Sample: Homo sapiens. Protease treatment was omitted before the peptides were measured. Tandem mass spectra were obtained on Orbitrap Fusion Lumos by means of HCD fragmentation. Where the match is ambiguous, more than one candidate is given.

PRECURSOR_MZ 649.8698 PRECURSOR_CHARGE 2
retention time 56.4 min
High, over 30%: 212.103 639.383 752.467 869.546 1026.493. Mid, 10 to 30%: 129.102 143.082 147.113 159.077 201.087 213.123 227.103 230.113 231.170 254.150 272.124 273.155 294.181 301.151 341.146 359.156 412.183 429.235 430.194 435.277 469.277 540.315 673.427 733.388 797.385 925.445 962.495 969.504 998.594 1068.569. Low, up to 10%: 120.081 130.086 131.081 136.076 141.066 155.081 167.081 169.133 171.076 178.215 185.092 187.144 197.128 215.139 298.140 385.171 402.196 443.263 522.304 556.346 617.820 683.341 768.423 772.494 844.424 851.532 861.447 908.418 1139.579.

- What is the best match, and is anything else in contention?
  1. ASAAEPVGSKAVLV, near certain

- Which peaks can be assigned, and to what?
  a2 131.081, b2-H2O 141.066, b2 159.077, b3-H2O 212.103, b3 230.113, y2 231.170, int PVG 254.150, int AAE 272.124, a4 273.155, int AEP 298.140, b4 301.151, int SAAE 359.156, a5 402.196, b5-H2O 412.183, b5 430.194, y9++ 435.277, int PVGSK 469.277, int PVGSKA 540.315, y7 673.427, b8 683.341, y8 772.494, y9-H2O 851.532, y9 869.546, b11 969.504, y10 998.594, b12 1068.569
Probable co-eluting peptide: GTLTQNEM(ox)IFK/2 at m/z 649.33, with y1 147.113, y2 294.181, y6 797.385, y7 925.445, y8 1026.493, y9 1139.579